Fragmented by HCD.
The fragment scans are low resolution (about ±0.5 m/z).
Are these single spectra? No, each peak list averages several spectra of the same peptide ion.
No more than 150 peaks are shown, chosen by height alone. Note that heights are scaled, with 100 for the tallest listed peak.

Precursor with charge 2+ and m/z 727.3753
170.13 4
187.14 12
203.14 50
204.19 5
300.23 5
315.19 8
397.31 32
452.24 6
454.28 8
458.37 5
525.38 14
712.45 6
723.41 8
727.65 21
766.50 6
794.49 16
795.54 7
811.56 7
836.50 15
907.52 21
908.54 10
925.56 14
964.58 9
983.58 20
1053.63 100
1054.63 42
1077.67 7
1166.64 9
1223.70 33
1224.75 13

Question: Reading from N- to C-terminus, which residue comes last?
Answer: Lysine (K).

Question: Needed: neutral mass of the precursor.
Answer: 1452.736 Da, obtained as 2 × (m/z − 1.00728).

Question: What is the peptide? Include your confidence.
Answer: TEGIAGDVWQHLK, 99%

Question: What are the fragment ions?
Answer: 203.14 a2, 397.31 y3, 454.28 b5-H2O, 525.38 y4, 907.52 y7-H2O, 925.56 y7, 964.58 y8-H2O, 1053.63 y9, 1054.63 y9 13C, 1166.64 y10, 1223.70 y11, 1224.75 y11 13C

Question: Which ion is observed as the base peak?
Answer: Identity of m/z 1053.63: y9 - the last 9 residues (AGDVWQHLK), charge 1+.